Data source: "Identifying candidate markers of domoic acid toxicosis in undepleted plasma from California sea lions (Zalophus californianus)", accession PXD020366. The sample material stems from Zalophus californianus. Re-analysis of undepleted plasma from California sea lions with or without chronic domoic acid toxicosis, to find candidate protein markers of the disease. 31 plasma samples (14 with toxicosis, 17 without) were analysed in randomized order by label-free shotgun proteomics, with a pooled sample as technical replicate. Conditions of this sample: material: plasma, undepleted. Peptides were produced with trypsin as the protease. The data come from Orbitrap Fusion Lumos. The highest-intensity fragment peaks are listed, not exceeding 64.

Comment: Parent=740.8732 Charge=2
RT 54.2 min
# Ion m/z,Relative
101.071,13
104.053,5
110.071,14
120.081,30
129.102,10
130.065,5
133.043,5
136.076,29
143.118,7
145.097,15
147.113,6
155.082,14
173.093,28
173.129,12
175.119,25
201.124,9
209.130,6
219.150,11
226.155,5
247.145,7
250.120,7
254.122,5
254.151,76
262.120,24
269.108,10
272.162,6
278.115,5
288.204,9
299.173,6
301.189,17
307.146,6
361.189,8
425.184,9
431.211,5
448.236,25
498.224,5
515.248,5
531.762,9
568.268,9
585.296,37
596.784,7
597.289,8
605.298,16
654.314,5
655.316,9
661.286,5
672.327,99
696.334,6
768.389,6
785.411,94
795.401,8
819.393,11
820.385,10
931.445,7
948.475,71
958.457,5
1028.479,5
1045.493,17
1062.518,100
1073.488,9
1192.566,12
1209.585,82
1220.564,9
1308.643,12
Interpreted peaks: 110.071 [H immonium], 120.081 [F immonium], 133.043 [C(cam) immonium], 136.076 [Y immonium], 145.097 [a2+], 155.082 [b2-H2O+], 173.093 [b2+], 173.129 [TV-CO internal], 175.119 [y1+], 201.124 [TV internal], 219.150 [VF-CO internal], 247.145 [VF internal], 250.120 [NY-CO internal], 254.151 [b3-H2O+], 262.120 [FN internal], 272.162 [b3+], 278.115 [NY internal], 288.204 [y2+], 361.189 [VFN internal], 425.184 [FNY internal], 431.211 [y3-NH3+], 448.236 [y3+], 531.762 [y8++], 568.268 [y4-NH3+], 585.296 [y4+], 596.784 [y9-NH3++], 597.289 [y9-NH3++ iso1], 605.298 [y9++], 654.314 [y5-H2O+], 672.327 [y5+], 696.334 [b6+], 768.389 [y6-NH3+], 785.411 [y6+], 931.445 [y7-NH3+], 948.475 [y7+], 1045.493 [y8-NH3+], 1062.518 [y8+], 1192.566 [y9-NH3+], 1209.585 [y9+]
Putative peptide: ATVFNYLSHC(cam)IR - near certain
PTMs: carbamidomethylation on C10
Precursor mass error: +1.7 ppm
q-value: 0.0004
Taxon: Zalophus californianus